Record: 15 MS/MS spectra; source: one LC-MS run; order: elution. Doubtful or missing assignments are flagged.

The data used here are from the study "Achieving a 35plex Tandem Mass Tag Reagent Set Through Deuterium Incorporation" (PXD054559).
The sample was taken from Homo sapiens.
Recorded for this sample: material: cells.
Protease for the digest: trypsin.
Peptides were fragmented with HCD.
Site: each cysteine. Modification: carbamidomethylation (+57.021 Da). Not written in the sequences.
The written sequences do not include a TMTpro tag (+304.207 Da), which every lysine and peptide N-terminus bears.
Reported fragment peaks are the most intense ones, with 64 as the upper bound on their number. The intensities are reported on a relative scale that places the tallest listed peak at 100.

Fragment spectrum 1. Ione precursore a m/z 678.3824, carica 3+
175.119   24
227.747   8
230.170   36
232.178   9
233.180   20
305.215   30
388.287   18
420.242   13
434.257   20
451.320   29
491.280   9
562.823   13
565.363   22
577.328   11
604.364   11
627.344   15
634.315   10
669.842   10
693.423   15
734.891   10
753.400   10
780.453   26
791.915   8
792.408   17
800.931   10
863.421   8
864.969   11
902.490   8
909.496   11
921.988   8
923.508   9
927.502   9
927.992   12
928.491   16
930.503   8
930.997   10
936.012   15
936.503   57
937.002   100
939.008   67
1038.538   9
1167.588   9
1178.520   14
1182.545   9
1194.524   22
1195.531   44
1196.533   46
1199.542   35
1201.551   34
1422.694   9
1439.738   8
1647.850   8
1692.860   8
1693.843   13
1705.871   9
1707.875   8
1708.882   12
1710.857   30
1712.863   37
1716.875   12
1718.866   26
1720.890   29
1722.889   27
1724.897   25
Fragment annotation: y1+ = 451.320; y2+ = 565.363; y3+ = 693.423; y4+ = 780.453; y5+ = 909.496; y6+ = 1038.538; y7+ = 1167.588; b1+ = 434.257; b4++ = 562.823; b5++ = 627.344; b7++ = 734.891; b8++ = 791.915; intact tag = 305.215
Sequences that fit: {"EKEEESQNK": 0.99}
Elemental formula: C68[13C]21H148N16[15N]6O30
Matched intensity: 18%
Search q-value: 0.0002

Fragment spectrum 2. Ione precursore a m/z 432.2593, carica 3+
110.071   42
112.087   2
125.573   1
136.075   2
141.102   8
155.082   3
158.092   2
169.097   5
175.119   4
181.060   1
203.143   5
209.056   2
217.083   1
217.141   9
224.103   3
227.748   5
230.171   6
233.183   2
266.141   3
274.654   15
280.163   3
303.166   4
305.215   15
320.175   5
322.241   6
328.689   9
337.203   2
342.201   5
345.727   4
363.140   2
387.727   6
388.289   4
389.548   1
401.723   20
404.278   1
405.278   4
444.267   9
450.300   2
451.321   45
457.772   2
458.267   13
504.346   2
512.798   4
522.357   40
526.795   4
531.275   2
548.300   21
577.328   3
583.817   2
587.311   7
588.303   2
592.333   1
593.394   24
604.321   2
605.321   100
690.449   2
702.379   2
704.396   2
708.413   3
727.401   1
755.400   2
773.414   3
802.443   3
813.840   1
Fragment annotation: y1+ = 451.321; y2+ = 522.357; y3+ = 593.394; y4+ = 690.449; y4++ = 345.727; b2+ = 548.300; b3+ = 605.321; b4+ = 702.379; b5+ = 773.414; y2-H2O+ = 504.346; b2-NH3+ = 531.275; b3-H2O+ = 587.311; b5-H2O+ = 755.400; a1+ = 405.278; a3+ = 577.328; PA-CO internal = 141.102; GP internal = 155.082; PA internal = 169.097; intact tag = 305.215
Sequences that fit: {"QDGPAAK": 0.99}
Elemental formula: C44[13C]14H97N11[15N]4O17
Matched intensity: 57%
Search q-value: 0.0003

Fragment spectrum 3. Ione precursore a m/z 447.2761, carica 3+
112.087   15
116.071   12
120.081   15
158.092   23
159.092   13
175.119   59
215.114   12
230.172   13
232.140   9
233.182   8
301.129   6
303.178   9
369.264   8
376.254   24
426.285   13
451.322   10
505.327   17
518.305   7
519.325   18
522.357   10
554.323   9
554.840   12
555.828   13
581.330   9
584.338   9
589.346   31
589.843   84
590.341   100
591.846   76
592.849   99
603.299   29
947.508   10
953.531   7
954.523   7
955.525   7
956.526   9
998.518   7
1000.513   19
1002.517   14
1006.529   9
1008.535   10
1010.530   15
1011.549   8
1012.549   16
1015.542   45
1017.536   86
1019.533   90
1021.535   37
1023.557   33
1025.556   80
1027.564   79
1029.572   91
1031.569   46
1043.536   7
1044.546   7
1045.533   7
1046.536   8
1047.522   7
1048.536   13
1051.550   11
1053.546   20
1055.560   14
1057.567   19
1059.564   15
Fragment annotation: y1+ = 175.119; y2+ = 232.140; y3+ = 303.178; y6+ = 603.299; b1++ = 369.264; b3++ = 426.285; b4++ = 519.325; b5++ = 554.840; y1-NH3+ = 158.092; y2-NH3+ = 215.114; imm(R-NH3) = 112.087; imm(W) = 159.092
Sequences that fit: {"KGGWAGR": 0.90}
Elemental formula: C48[13C]14H100N14[15N]4O14
Matched intensity: 13%
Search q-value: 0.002

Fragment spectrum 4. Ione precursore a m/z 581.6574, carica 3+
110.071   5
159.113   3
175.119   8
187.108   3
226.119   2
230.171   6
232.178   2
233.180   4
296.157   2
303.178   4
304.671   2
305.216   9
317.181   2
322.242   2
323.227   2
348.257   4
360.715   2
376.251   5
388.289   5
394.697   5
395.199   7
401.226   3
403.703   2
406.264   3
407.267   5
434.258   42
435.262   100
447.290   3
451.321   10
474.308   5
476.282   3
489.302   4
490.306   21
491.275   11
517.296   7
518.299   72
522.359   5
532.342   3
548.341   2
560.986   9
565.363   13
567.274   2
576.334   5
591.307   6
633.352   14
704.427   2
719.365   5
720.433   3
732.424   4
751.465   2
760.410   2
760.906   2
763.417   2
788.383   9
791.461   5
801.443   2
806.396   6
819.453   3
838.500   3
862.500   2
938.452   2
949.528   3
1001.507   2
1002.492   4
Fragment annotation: y1+ = 451.321; y2+ = 565.363; y4+ = 751.465; y5+ = 838.500; b2+ = 476.282; b3+ = 591.307; b4+ = 719.365; b5+ = 806.396; y2-NH3+ = 548.341; b5-H2O+ = 788.383; intact tag = 305.216
Sequences that fit: {"GNDQSVSSVNK": 0.90}
Elemental formula: C60[13C]14H125N17[15N]4O26
Matched intensity: 13%
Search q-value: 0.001

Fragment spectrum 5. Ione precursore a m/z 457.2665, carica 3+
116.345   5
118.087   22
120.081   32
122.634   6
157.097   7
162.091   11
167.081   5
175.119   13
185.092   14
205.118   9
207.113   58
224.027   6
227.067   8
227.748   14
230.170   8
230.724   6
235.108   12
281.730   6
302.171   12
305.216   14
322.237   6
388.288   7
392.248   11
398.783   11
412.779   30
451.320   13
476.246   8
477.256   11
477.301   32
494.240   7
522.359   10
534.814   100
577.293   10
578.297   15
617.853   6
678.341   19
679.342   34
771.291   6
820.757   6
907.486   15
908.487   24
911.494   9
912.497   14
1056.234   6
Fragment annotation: y1+ = 118.087; y2+ = 205.118; y3+ = 302.171; b1+ = 392.248; b2++ = 412.779; b3++ = 477.301; b4++ = 534.814; b6-H2O++ = 617.853; intact tag = 305.216
Sequences that fit: {"SKEDPSV": 0.98}
Elemental formula: C47[13C]14H102N10[15N]4O20
Matched intensity: 35%
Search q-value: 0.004

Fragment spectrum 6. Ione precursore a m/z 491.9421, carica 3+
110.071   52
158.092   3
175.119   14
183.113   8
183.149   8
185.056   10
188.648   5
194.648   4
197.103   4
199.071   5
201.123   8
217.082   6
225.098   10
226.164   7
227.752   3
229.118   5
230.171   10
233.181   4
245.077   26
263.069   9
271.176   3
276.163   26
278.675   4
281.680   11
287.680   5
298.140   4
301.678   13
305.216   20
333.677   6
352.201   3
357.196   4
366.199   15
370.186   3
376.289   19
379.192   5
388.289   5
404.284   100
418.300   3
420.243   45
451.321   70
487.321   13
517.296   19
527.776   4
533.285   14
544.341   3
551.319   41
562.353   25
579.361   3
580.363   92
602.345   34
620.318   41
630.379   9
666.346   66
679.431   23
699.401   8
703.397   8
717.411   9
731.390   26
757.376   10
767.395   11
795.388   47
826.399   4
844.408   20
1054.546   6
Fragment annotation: y1+ = 451.321; y1++ = 226.164; y2+ = 580.363; y3+ = 679.431; b1+ = 404.284; b2+ = 551.319; b3+ = 666.346; b4+ = 795.388; y2-H2O+ = 562.353; y2-H2O++ = 281.680; b2-CH4SO+ = 487.321; b3-CH4SO+ = 602.345; b4-CH4SO+ = 731.390; a1+ = 376.289; a4+ = 767.395; EV-CO internal = 201.123; DE-CO internal = 217.082; EV internal = 229.118; DE internal = 245.077; M[Oxidation]D internal = 263.069; intact tag = 305.216
Sequences that fit: {"VM[Oxidation]DEVEK": 0.99}
Elemental formula: C51[13C]14H110N10[15N]4O21S
Matched intensity: 60%
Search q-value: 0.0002

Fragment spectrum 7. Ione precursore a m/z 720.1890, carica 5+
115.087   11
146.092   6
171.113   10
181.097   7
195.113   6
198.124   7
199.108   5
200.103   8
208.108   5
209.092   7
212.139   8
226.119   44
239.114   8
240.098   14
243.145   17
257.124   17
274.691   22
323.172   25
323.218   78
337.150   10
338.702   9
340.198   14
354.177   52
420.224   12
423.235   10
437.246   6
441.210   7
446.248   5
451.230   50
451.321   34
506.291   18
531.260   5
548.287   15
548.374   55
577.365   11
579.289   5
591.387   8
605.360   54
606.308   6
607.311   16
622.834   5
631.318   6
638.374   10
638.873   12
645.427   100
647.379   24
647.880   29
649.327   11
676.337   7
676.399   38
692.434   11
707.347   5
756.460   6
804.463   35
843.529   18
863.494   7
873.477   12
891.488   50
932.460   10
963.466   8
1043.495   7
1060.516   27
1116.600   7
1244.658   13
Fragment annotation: y1+ = 451.321; y2+ = 548.374; y2++ = 274.691; y3+ = 645.427; y3++ = 323.218; y5+ = 843.529; y9++ = 647.379; b3+ = 506.291; b4+ = 605.360; b5+ = 676.399; b6+ = 804.463; b7+ = 891.488; b9+ = 1116.600; b10+ = 1244.658; y9-H2O++ = 638.374; y9-NH3++ = 638.873; b7-H2O+ = 873.477; a4+ = 577.365; a7+ = 863.494; VA internal = 171.113; PT-H2O internal = 181.097; PP internal = 195.113; PQ-CO internal = 198.124; PT internal = 199.108; AQ internal = 200.103; PQ internal = 226.119; QQ internal = 257.124; QPP internal = 323.172; PQQ internal = 354.177; QPPP internal = 420.224; QSPQ internal = 441.210; PQQP internal = 451.230; PQQPP internal = 548.287; PPQQQ internal = 579.289; PPQQQQ internal = 707.347; y9++ isotope = 647.880
Sequences that fit: {"GSGVAQSPQQPPPQQQQQQPPQQPTPPK": 0.90}
Elemental formula: C144[13C]14H252N42[15N]4O49
Matched intensity: 78%
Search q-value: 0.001

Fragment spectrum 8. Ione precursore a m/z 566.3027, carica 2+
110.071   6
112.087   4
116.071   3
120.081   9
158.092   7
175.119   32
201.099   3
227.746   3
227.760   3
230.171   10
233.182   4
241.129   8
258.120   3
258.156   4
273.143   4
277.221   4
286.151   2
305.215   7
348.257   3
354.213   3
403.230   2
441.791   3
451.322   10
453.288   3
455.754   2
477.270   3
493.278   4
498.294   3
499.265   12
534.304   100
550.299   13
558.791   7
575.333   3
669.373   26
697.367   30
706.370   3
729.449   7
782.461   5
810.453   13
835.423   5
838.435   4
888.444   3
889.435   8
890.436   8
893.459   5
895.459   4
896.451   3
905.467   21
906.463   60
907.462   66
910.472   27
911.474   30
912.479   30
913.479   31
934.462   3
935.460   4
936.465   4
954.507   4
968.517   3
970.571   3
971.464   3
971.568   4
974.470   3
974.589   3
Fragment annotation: y1+ = 175.119; b2+ = 493.278; b3+ = 550.299; b4+ = 697.367; b5+ = 810.453; y1-NH3+ = 158.092; y2-CH4SO+ = 258.156; y5-CH4SO+ = 575.333; y6-CH4SO+ = 706.370; a4+ = 669.373; a5+ = 782.461; prec-CH4SO++ = 534.304; imm(R-NH3) = 112.087; imm(F) = 120.081; intact tag = 305.215
Sequences that fit: {"GMGFLM[Oxidation]R": 0.98}
Elemental formula: C43[13C]7H83N11[15N]2O12S2
Matched intensity: 37%
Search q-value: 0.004

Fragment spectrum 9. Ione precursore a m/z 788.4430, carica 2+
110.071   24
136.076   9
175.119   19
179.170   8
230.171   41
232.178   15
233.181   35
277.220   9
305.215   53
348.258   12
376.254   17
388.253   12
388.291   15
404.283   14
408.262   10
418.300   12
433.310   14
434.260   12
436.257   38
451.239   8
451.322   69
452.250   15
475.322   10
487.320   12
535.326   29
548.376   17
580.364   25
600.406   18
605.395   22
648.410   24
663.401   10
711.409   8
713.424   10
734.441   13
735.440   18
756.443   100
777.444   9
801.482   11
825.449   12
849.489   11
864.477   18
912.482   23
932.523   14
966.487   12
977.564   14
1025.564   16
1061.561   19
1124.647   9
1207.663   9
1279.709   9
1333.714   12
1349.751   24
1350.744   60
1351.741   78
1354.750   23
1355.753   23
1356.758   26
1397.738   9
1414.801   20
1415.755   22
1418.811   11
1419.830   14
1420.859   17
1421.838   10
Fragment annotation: y1+ = 451.322; y2+ = 580.364; y3+ = 711.409; y4+ = 825.449; y5+ = 912.482; y6+ = 1025.564; b1+ = 452.250; y1-H2O+ = 433.310; b2-CH4SO+ = 487.320; b3-CH4SO+ = 600.406; b5-CH4SO+ = 801.482; b6-CH4SO+ = 932.523; b7-CH4SO+ = 1061.561; prec-CH4SO++ = 756.443; intact tag = 305.215
Sequences that fit: {"M[Oxidation]VLSNMEK": 0.50, "MVLSNM[Oxidation]EK": 0.40}

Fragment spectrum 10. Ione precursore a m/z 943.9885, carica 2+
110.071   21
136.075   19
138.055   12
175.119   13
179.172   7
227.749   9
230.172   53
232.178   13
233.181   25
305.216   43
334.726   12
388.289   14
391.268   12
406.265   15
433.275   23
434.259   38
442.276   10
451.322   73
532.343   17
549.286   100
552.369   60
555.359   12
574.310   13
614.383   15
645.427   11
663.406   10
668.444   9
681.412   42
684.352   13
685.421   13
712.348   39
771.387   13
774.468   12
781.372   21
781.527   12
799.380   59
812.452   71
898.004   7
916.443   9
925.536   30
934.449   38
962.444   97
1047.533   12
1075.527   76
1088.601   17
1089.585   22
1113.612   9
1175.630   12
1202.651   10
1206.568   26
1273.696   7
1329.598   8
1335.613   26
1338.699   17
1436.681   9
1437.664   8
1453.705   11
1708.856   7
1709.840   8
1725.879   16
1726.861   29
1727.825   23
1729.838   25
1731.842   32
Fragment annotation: y1+ = 451.322; y2+ = 552.369; y3+ = 681.412; y4+ = 812.452; y5+ = 925.536; y6+ = 1088.601; y7+ = 1175.630; y8+ = 1338.699; b1+ = 434.259; b2+ = 549.286; b3+ = 712.348; b4+ = 799.380; b5+ = 962.444; b6+ = 1075.527; b7+ = 1206.568; b8+ = 1335.613; y3-H2O+ = 663.406; b4-H2O+ = 781.372; a1+ = 406.265; a3+ = 684.352; a4+ = 771.387; a5+ = 934.449; a6+ = 1047.533; imm(Y) = 136.075; intact tag = 305.216
Sequences that fit: {"EDYSYIMETK": 0.99}
Elemental formula: C72[13C]14H133N13[15N]4O27S
Matched intensity: 63%
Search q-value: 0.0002

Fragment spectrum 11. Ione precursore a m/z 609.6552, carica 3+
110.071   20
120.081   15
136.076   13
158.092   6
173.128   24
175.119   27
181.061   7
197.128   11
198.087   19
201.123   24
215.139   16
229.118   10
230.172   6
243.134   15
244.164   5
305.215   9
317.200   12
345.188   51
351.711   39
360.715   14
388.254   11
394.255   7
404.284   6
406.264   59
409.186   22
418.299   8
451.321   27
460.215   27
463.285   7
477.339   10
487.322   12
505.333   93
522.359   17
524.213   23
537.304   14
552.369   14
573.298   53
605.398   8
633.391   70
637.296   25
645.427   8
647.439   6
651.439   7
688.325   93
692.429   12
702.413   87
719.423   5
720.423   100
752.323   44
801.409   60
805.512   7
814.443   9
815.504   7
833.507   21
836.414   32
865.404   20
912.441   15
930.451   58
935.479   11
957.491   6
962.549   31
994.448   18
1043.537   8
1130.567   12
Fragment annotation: y1+ = 175.119; y3+ = 409.186; y4+ = 524.213; y5+ = 637.296; y6+ = 752.323; y7+ = 865.404; y8+ = 994.448; b1+ = 406.264; b2+ = 505.333; b3+ = 633.391; b4+ = 720.423; b5+ = 833.507; b6+ = 962.549; y1-NH3+ = 158.092; y3-CH4SO+ = 345.188; y4-CH4SO+ = 460.215; y5-CH4SO+ = 573.298; y6-CH4SO+ = 688.325; y7-CH4SO+ = 801.409; y8-CH4SO+ = 930.451; y9-CH4SO+ = 1043.537; y10-CH4SO+ = 1130.567; b2-H2O+ = 487.322; b4-H2O+ = 702.413; b5-H2O+ = 815.504; a2+ = 477.339; a3+ = 605.398; a4+ = 692.429; a5+ = 805.512; SL-CO internal = 173.128; SL internal = 201.123; LE-CO internal = 215.139; ID internal = 229.118; LE internal = 243.134; intact tag = 305.215
Sequences that fit: {"TVQSLEIDLDSM[Oxidation]R": 0.99}
Elemental formula: C70[13C]7H132N18[15N]2O28S
Matched intensity: 76%
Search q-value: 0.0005

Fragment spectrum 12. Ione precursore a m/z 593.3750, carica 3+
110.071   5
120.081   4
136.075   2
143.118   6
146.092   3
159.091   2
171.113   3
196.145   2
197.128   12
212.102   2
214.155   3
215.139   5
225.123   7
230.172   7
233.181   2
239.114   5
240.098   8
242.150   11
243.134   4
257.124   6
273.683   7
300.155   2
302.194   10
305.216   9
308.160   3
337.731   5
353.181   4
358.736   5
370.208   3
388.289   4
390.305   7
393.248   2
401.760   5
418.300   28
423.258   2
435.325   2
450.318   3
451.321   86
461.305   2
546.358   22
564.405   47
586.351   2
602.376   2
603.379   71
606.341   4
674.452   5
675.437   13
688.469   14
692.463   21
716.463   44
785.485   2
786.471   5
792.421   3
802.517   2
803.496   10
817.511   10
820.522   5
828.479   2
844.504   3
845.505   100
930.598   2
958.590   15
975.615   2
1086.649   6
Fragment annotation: y1+ = 451.321; y2+ = 564.405; y3+ = 692.463; y4+ = 820.522; b1+ = 418.300; b2+ = 546.358; b3+ = 603.379; b4+ = 716.463; b5+ = 845.505; b6+ = 958.590; b7+ = 1086.649; y3-H2O+ = 674.452; y3-NH3+ = 675.437; y4-H2O+ = 802.517; y4-NH3+ = 803.496; b3-NH3+ = 586.351; b5-NH3+ = 828.479; a1+ = 390.305; a4+ = 688.469; a5+ = 817.511; a6+ = 930.598; GL-CO internal = 143.118; GL internal = 171.113; LQ-CO internal = 214.155; LE-CO internal = 215.139; LE-H2O internal = 225.123; LQ internal = 242.150; LE internal = 243.134; QQ internal = 257.124; GLE internal = 300.155; LQQ internal = 370.208; intact tag = 305.216
Sequences that fit: {"IQGLELQQIK": 0.99}
Elemental formula: C68[13C]14H142N16[15N]4O22
Matched intensity: 81%
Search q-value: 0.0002

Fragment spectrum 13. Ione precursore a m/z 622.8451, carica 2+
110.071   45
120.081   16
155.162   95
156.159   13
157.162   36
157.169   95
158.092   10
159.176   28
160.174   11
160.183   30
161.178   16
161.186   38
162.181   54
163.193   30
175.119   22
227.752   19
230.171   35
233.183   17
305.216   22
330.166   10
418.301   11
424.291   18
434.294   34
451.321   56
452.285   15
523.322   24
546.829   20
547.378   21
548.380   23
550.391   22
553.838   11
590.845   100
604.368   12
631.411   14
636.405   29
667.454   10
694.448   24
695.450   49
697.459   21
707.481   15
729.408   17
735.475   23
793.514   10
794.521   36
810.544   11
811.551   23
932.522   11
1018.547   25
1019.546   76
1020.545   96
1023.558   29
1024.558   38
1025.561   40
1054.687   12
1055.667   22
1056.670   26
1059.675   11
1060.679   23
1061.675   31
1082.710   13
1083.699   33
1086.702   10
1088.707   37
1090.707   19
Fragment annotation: y1+ = 175.119; b1+ = 452.285; b2+ = 523.322; b3+ = 636.405; b4+ = 735.475; y1-NH3+ = 158.092; y7-CH4SO+ = 729.408; a1+ = 424.291; a4+ = 707.481; prec-CH4SO++ = 590.845; imm(F) = 120.081; intact tag = 305.216
Sequences that fit: {"FAIVM[Oxidation]MGR": 0.50, "FAIVMM[Oxidation]GR": 0.40}

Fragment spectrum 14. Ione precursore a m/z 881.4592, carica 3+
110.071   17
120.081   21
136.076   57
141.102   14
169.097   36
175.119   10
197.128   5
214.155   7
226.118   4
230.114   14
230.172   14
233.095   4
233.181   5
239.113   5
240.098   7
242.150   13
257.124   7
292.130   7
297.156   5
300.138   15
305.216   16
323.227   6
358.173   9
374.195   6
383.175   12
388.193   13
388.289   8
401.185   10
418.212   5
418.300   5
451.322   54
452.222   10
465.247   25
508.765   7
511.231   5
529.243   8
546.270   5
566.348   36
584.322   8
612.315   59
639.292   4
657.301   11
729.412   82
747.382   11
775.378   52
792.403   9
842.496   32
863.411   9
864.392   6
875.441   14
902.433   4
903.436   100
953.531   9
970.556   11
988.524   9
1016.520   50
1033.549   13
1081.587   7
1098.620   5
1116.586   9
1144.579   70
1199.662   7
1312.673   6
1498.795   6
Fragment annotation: y1+ = 451.322; y2+ = 566.348; y3+ = 729.412; y4+ = 842.496; y5+ = 970.556; y6+ = 1098.620; y7+ = 1199.662; y10+ = 1498.795; b1+ = 465.247; b2+ = 612.315; b3+ = 775.378; b4+ = 903.436; b5+ = 1016.520; b6+ = 1144.579; b8+ = 1312.673; y5-NH3+ = 953.531; y6-NH3+ = 1081.587; a2+ = 584.322; a3+ = 747.382; a4+ = 875.441; a5+ = 988.524; a6+ = 1116.586; PA-CO internal = 141.102; PA internal = 169.097; QL-CO internal = 214.155; QP internal = 226.118; TQ internal = 230.114; MT internal = 233.095; QL internal = 242.150; QQ internal = 257.124; YQ internal = 292.130; QPA internal = 297.156; PAM internal = 300.138; TQQ internal = 358.173; PAMT internal = 401.185; PAMTQ internal = 529.243; PAMTQQ internal = 657.301; imm(F) = 120.081; imm(Y) = 136.076; intact tag = 305.216
Sequences that fit: {"CFYQLQPAMTQQIYDK": 0.99}
Elemental formula: C107[13C]14H186N24[15N]4O33S2
Matched intensity: 83%
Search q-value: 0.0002

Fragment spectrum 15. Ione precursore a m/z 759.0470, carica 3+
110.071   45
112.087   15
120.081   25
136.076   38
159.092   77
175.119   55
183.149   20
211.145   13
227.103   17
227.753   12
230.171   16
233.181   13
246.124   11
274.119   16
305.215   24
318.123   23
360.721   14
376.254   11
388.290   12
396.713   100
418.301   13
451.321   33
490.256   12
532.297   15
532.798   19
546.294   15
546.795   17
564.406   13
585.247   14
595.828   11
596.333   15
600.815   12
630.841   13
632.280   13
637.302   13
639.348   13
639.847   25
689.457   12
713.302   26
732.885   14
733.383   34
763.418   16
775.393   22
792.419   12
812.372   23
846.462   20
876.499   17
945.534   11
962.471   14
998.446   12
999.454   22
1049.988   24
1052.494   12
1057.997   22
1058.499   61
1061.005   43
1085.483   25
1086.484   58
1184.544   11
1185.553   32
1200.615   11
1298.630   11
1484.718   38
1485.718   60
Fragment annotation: y1+ = 175.119; y4+ = 585.247; y5+ = 713.302; y6+ = 812.372; y7+ = 998.446; y8+ = 1085.483; y9+ = 1184.544; b4+ = 792.419; b4++ = 396.713; b6++ = 546.294; b7++ = 595.828; b8++ = 639.348; y2-NH3+ = 318.123; b4-NH3+ = 775.393; b13-NH3++ = 962.471; imm(R-NH3) = 112.087; imm(Y) = 136.076; imm(W) = 159.092; intact tag = 305.215; b6++ isotope = 546.795; b7++ isotope = 596.333
Sequences that fit: {"TRDDWLVSWVQSYCR": 0.99}
Elemental formula: C95[13C]7H152N26[15N]2O29S
Matched intensity: 38%
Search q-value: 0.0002